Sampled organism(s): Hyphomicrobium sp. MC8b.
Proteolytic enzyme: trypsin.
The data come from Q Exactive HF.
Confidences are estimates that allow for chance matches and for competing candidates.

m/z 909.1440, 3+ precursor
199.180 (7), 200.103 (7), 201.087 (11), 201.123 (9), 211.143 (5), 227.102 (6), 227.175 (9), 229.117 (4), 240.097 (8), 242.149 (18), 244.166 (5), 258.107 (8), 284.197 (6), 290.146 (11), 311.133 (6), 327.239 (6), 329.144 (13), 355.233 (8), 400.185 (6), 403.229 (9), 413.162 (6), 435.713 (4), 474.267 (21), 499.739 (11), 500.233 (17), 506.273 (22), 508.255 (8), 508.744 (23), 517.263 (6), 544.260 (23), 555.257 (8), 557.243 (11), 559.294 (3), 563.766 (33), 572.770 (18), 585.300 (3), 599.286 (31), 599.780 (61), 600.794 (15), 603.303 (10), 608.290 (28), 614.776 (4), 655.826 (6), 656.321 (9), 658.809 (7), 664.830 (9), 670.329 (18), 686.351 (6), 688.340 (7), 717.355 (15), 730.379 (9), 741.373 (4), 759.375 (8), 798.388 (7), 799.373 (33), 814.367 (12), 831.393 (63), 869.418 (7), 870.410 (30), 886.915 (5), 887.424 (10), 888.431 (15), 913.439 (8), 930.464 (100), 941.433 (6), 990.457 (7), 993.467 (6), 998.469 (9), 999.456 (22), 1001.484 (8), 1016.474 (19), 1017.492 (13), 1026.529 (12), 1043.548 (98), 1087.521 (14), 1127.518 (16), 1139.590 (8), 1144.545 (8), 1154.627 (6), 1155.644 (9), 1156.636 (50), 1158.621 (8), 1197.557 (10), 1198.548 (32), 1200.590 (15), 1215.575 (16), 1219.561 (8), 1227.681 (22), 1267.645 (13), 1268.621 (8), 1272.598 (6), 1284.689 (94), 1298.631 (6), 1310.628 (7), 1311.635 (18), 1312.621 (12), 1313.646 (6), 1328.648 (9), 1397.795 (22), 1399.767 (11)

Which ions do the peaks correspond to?
* 290.146 = y2
* 403.229 = y3
* 474.267 = y4
* 603.303 = y5
* 717.355 = y6
* 831.393 = y7
* 930.464 = y8
* 1043.548 = y9
* 1156.636 = y10
* 1227.681 = y11
* 1284.689 = y12
* 1397.795 = y13
* 887.424 = b8
* 1016.474 = b9
* 508.744 = b9^2
* 1144.545 = b10
* 572.770 = b10^2
* 1215.575 = b11
* 608.290 = b11^2
* 1328.648 = b12
* 664.830 = b12^2
* 585.300 = y5-H2O
* 814.367 = y7-NH3
* 913.439 = y8-NH3
* 1026.529 = y9-NH3
* 1139.590 = y10-NH3
* 1267.645 = y12-NH3
* 557.243 = b5-NH3
* 670.329 = b6-NH3
* 798.388 = b7-H2O
* 799.373 = b7-NH3
* 400.185 = b7-NH3^2
* 869.418 = b8-H2O
* 870.410 = b8-NH3
* 435.713 = b8-NH3^2
* 998.469 = b9-H2O
* 999.456 = b9-NH3
* 499.739 = b9-H2O^2
* 500.233 = b9-NH3^2
* 1127.518 = b10-NH3
* 563.766 = b10-H2O^2
* 1197.557 = b11-H2O
* 1198.548 = b11-NH3
* 599.286 = b11-H2O^2
* 599.780 = b11-NH3^2
* 1310.628 = b12-H2O
* 1311.635 = b12-NH3
* 655.826 = b12-H2O^2
* 656.321 = b12-NH3^2
* 741.373 = b14-NH3^2
* 199.180 = int. LL-CO
* 200.103 = int. QA
* 201.087 = int. EA
* 201.123 = int. LD-CO
* 227.175 = int. LL
* 229.117 = int. LD
* 240.097 = int. EQ-H2O
* 242.149 = int. LGA
* 258.107 = int. EQ
* 284.197 = int. LLG
* 311.133 = int. AEQ-H2O
* 329.144 = int. AEQ
* 355.233 = int. ALLG
* 559.294 = int. PPHNL
* 688.340 = int. PPHNLE

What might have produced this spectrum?
QPPHNLEAEQALLGAILVNNEALDR
Assignment confidence: firm

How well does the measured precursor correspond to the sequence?
The expected m/z is 909.1471, making the error -3.4 ppm.

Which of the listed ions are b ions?
b8, b9, b10, b11 and b12.

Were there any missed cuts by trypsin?
No, none.

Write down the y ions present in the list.
y2, y3, y4, y5, y6, y7, y8, y9, y10, y11, y12 and y13.